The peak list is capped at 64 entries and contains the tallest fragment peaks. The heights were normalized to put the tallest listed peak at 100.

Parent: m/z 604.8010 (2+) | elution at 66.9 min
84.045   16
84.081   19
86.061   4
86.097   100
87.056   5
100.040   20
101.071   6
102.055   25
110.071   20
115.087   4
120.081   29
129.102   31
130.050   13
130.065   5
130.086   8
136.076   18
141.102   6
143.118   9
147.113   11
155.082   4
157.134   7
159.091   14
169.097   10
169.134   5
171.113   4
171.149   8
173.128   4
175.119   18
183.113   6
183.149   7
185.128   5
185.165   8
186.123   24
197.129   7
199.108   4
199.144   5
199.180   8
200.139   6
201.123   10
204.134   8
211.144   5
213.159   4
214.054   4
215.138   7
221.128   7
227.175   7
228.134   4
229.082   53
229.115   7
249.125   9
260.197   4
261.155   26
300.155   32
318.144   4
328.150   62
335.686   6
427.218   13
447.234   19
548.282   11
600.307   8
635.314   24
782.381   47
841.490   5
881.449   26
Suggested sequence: [Acetyl]-GEVVFSTWGGK (confidence 0.99)
Modified residues: acetylation on the N-terminus; Precursor error: +0.1 ppm; Matched intensity: 58%; Bond coverage: 10 of 10; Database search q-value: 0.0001; Observed mass: 1207.587 Da; Order taken from the database: none
Ions assigned:
328.15: b3
229.08: b2
782.38: y7
300.16: a3
129.10: y1-H2O
120.08: immonium F
881.45: y8
261.16: y3
102.06: immonium E
186.12: y2-H2O
635.31: y6
100.04: b1
447.23: y4
84.08: immonium K-NH3
84.05: immonium E-H2O
159.09: immonium W
427.22: b4
147.11: y1
548.28: y5
204.13: y2
130.09: y1-NH3
171.15: int(VV-CO)
199.14: int(VV)

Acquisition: Sample origin: Moorella thermoacetica ATCC 39073. Conditions of this sample: strain: ATCC 39073; material: spores; treatment: sporulation at 55 °C; medium: meat liver agar; extract: total spore protein extract. Enzyme: trypsin. Fragmentation by HCD; spectra measured on Exactive Plus.